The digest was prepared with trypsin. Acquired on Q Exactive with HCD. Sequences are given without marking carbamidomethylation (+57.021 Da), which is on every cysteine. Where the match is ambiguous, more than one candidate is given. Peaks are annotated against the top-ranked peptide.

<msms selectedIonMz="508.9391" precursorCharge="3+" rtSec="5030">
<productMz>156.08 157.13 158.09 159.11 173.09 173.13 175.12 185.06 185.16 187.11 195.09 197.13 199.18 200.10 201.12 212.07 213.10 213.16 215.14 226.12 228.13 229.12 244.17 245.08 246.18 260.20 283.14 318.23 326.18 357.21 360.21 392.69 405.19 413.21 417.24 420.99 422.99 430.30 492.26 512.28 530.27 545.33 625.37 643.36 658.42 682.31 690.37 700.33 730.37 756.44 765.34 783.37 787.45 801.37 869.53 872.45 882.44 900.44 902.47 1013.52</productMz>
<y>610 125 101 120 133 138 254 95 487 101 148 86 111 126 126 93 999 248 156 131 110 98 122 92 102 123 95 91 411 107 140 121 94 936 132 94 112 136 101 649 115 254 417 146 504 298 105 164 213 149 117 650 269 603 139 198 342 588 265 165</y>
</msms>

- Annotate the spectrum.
  156.08 = y1+; 213.10 = y2+; 326.18 = y3+; 413.21 = y4+; 512.28 = y5+; 625.37 = y6+; 700.33 = b6+; 801.37 = b7+; 900.44 = b8+; 1013.52 = b9+; 195.09 = y2-H2O+; 682.31 = b6-H2O+; 783.37 = b7-H2O+; 882.44 = b8-H2O+; 173.09 = a2+; 872.45 = a8+; 159.11 = int. VS-CO; 173.13 = int. TV-CO; 185.16 = int. VL-CO; 187.11 = int. VS; 201.12 = int. TV; 213.16 = int. VL; 245.08 = int. ED; 357.21 = int. VSIG

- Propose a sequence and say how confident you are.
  {"EAVREDTVLVSIGH": "99%"}

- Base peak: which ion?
  m/z 213.10 is labelled y2+, which refers to the last 2 residues (GH), charge 1+.

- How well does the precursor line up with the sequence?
  From the calculated m/z, 508.9387, an error of +0.7 ppm follows.

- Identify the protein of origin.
  cysteine desulfurase (nifS2, O66947), residues 143 to 156.

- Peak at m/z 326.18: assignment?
  The identity of the m/z 326.18 peak is y3+: the last 3 residues (IGH), charge 1+.